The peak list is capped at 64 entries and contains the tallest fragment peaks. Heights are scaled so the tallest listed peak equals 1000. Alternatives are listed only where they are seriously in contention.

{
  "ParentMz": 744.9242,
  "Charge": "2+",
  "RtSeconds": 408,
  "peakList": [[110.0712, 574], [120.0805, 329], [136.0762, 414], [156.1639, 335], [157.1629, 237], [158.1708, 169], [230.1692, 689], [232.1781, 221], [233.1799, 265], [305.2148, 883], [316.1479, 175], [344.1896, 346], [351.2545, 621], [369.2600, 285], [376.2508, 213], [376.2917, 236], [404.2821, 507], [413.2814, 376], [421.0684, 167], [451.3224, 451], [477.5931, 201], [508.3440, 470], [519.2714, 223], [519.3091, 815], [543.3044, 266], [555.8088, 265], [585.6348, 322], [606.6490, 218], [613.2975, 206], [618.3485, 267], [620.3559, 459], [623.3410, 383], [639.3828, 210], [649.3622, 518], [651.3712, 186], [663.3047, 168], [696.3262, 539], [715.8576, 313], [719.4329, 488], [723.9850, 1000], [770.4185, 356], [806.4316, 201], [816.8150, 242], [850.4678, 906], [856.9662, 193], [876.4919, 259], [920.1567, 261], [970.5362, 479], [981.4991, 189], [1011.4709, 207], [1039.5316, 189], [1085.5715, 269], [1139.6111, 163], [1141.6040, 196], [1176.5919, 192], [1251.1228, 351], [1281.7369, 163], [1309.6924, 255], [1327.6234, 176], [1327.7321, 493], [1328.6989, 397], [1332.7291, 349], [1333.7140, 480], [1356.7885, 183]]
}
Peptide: [TMTpro]-VDTVMMGK[TMTpro] [high, 99%]
Modified residues: a TMTpro tag on the N-terminus and a TMTpro tag on K8
Elemental formula: C52[13C]14H115N11[15N]4O18S2
Monoisotopic mass: 1487.8337 Da
Precursor mass error: +0.1 ppm
Share of listed intensity explained: 31%
Cleavages seen: 7 of 7
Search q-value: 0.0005
Protein's organism: Homo sapiens
Observed mass: 1487.834 Da
Peaks accounted for: y1 = 451.3224 | y2 = 508.3440 | y3 = 639.3828 | y4 = 770.4185 | y6 = 970.5362 | y7 = 1085.5715 | b1 = 404.2821 | b2 = 519.3091 | b3 = 620.3559 | b4 = 719.4329 | b5 = 850.4678 | b6 = 981.4991 | a1 = 376.2917 | internal DTV = 316.1479 | whole tag = 305.2148

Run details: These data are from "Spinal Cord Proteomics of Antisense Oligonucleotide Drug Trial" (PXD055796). Taxon: Homo sapiens. The protein sample was treated with trypsin for digestion. The measurements used Orbitrap Astral as the mass spectrometer and HCD for fragmentation.